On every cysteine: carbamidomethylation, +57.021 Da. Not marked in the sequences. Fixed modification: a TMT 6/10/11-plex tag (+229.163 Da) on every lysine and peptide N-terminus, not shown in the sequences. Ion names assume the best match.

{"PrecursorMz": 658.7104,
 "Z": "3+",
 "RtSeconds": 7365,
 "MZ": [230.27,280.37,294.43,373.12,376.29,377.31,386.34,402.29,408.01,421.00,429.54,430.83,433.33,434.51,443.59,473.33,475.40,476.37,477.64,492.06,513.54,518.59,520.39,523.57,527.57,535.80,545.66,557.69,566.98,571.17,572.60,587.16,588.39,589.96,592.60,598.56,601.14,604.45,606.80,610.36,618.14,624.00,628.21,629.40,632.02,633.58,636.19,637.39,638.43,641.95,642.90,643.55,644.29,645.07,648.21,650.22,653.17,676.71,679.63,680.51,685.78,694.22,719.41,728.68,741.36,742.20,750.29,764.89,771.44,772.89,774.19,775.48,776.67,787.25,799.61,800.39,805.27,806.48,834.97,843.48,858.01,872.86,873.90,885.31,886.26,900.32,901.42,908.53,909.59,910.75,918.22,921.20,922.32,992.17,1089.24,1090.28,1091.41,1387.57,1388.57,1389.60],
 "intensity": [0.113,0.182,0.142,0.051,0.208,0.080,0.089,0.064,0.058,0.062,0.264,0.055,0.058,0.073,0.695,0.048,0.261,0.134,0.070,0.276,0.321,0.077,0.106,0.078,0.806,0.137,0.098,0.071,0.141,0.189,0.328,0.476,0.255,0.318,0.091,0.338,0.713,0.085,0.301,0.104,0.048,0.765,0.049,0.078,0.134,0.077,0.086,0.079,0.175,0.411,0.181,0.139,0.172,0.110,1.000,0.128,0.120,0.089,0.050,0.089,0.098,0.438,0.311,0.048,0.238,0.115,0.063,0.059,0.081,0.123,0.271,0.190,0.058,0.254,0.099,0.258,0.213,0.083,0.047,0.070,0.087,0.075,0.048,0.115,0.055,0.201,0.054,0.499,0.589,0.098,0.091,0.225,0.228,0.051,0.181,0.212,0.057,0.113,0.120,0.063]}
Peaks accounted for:
527.57	b6++
601.14	b7++
443.59	b4++
587.16	b1
694.22	y11++ or b8++
774.19	y5
787.25	b9++
921.20	y6
900.32	b11++
571.17	y4-NH3
1089.24	y8
294.43	b1++ or y4++
1388.57	y11 iso1
885.31	b4
1387.57	y11
545.66	y8++
386.34	b3++
771.44	b3
843.48	b10++
886.26	b4 iso1
992.17	y7
Peptide: KPSNPAFWWINR - 0.99
Mods: only the fixed ones; Error: +2.7 ppm; Matched intensity: 29%; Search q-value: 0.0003; From protein: Acyl-coenzyme A synthetase ACSM3, mitochondrial (ACSM3, Q53FZ2); Location: 77-88; Organism: Homo sapiens; Neutral mass: 1973.109 Da; Residues the ladder does not order: P2-S3

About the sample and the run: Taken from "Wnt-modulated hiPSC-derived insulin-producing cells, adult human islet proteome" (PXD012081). The sample originates from Homo sapiens. Experimental condition: run type: fraction series; material: hiPSC-derived pancreatic endocrine cells and adult pancreatic islets (mixed in TMT pool); extract: basic pH reversed-phase peptide fraction. Digestion enzyme: trypsin. These are CID spectra acquired on Orbitrap Fusion. The fragment scans are low resolution (about ±0.5 m/z).